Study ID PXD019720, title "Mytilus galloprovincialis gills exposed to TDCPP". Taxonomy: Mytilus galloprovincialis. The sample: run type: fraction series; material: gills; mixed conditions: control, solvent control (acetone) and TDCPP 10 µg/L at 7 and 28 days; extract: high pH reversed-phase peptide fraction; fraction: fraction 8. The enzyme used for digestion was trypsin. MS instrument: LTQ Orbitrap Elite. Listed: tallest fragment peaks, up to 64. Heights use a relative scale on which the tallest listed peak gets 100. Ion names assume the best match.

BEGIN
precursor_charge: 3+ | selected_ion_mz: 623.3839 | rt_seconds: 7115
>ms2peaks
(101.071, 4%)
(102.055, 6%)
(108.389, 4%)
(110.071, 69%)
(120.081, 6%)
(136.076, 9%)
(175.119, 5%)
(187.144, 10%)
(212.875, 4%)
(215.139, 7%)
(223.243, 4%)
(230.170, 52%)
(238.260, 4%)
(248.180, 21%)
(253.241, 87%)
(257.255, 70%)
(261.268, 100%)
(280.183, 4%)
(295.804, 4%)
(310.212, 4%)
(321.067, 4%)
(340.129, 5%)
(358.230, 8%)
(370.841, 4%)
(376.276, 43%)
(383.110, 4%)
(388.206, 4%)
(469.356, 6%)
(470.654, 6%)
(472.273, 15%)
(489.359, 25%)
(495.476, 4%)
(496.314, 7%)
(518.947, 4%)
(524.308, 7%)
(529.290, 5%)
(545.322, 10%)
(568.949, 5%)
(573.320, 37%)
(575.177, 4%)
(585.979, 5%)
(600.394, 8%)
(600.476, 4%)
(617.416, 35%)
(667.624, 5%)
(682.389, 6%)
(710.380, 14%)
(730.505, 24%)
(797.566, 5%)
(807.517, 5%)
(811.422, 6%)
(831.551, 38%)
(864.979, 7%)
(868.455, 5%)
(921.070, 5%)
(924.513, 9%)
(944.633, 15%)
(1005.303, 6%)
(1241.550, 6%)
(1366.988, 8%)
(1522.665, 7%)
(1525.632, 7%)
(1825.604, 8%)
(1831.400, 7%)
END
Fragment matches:
* 376.276 = y1
* 489.359 = y2
* 617.416 = y3
* 730.505 = y4
* 831.551 = y5
* 944.633 = y6
* 358.230 = b1
* 472.273 = b2
* 573.320 = b3
* 710.380 = b4
* 811.422 = b5
* 924.513 = b6
* 600.394 = y3-NH3
* 545.322 = a3
* 682.389 = a4
* 101.071 = imm. Q
* 110.071 = imm. H
* 230.170 = whole tag
First choice: [TMT6plex]-QNTHTLLTLQLK[TMT6plex]
Confidence in the match: 0.99
Lower-ranked matches: none
Calculated mass: 1867.1297 Da | Matched intensity: 45% | Bond coverage: 11 of 11 | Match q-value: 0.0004 | From protein: Coiled-coil domain-containing protein 39 (MGAL_10B087466, A0A8B6DXB5) | Location: 498-509 | Organism: Mytilus galloprovincialis